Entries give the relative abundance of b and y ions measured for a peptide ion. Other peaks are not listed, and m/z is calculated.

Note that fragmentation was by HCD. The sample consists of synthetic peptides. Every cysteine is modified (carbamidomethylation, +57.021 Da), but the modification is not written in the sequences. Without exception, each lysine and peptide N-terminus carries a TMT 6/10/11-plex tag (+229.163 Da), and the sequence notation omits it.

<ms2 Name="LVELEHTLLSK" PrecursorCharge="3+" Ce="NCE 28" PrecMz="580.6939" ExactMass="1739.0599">
<peak_mz>343.2543 376.2757 463.3078 464.2949 475.7791 526.3029 528.8162 576.3918 582.8449 585.3582 639.3870 682.9030 684.4493 689.4759 790.5236 813.4919 950.5508</peak_mz>
<intensity>2 17 68 24 62 100 1 72 52 3 33 7 5 40 21 27 3</intensity>
<label>"b1" "y1" "y2" "y6++" "b6++" "b7++" "y7++" "y3" "b8++" "y8++" "b9++" "b10++" "b4" "y4" "y5" "b5" "b6"</label>
</ms2>

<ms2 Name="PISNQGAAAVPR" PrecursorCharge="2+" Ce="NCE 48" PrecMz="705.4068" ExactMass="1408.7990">
<peak_mz>175.1190 272.1717 327.2230 371.2401 440.3070 442.2773 513.3143 527.3391 584.3515 641.3729 769.4406 826.4620 883.4744 897.4991 968.5363 970.5065 1039.5734 1083.5906 1235.6946</peak_mz>
<intensity>75 100 12 11 71 12 9 30 7 47 19 38 7 33 29 19 10 6 7</intensity>
<label>"y1" "y2" "b1" "y3" "b2" "y4" "y5" "b3" "y6" "y7" "b5" "b6" "y9" "b7" "b8" "y10" "b9" "y11" "b11"</label>
</ms2>

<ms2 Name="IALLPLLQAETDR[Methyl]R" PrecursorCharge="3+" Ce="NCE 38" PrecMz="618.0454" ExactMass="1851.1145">
<peak_mz>173.1215 175.1190 230.6350 281.1588 343.2543 345.2357 345.6801 381.1987 414.2914 445.2279 460.2627 501.7700 527.3754 561.3104 606.8384 640.4595 663.3804 690.3529 719.9225 737.5123 755.4410 761.3900 839.5087 850.5963 889.4486 963.6804 1002.5327 1212.6696 1507.8933 1509.8748</peak_mz>
<intensity>92 25 14 12 16 15 2 4 21 4 3 5 57 2 10 100 3 2 2 3 6 3 3 19 2 5 1 1 2 2</intensity>
<label>"y2++" "y1" "y3++" "y4++" "b1" "y2" "y5++" "y6++" "b2" "y7++" "y3" "y8++" "b3" "y4" "y10++" "b4" "y11++" "y5" "y12++" "b5" "y13++" "y6" "b13++" "b6" "y7" "b7" "y8" "y10" "b12" "y13"</label>
</ms2>

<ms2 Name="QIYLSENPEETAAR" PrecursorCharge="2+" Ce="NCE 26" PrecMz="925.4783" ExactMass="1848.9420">
<peak_mz>175.1190 317.1932 358.2288 418.2408 471.3128 547.2834 634.3762 747.4603 773.3788 834.4922 887.4218 963.5349 1016.4644 1077.5778 1103.4963 1216.5804 1303.6731 1379.6438 1432.7157 1492.7278 1675.8376</peak_mz>
<intensity>35 6 100 33 77 29 63 68 35 17 39 41 20 54 72 49 20 87 25 67 17</intensity>
<label>"y1" "y3" "b1" "y4" "b2" "y5" "b3" "b4" "y7" "b5" "y8" "b6" "y9" "b7" "y10" "y11" "b9" "y12" "b10" "y13" "b13"</label>
</ms2>